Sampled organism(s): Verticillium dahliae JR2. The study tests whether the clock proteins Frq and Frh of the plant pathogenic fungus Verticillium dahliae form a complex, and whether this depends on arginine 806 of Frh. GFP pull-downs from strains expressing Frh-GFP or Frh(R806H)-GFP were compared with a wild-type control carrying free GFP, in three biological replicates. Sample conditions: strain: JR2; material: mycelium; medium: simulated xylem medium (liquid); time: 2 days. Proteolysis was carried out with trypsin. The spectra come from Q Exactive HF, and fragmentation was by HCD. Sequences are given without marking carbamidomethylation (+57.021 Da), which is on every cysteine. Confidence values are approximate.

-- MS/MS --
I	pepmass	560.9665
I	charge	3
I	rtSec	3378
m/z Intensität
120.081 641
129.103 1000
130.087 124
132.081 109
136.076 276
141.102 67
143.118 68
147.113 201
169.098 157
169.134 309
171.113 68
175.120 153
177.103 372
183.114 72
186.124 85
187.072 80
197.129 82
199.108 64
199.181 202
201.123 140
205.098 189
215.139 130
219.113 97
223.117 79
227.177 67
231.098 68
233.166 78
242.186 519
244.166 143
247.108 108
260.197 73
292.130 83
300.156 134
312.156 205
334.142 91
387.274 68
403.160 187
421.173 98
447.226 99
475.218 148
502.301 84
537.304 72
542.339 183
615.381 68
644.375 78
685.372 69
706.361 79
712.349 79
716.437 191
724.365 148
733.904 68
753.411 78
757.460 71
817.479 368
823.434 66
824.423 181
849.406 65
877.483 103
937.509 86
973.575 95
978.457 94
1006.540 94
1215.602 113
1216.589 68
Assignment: ILYSLIEHSYWTR
ID confidence: 0.90
Mods: none; Formula: C80H117N19O21; Error: +6.3 ppm; Intensity explained: 11%; Neutral mass: 1679.878 Da
Peaks accounted for: 136.076 imm Y | 199.181 a2 | 175.120 y1 | 978.457 y7 | 712.349 y5 | 223.117 y3-NH3²⁺ | 227.177 b2 | 849.406 y6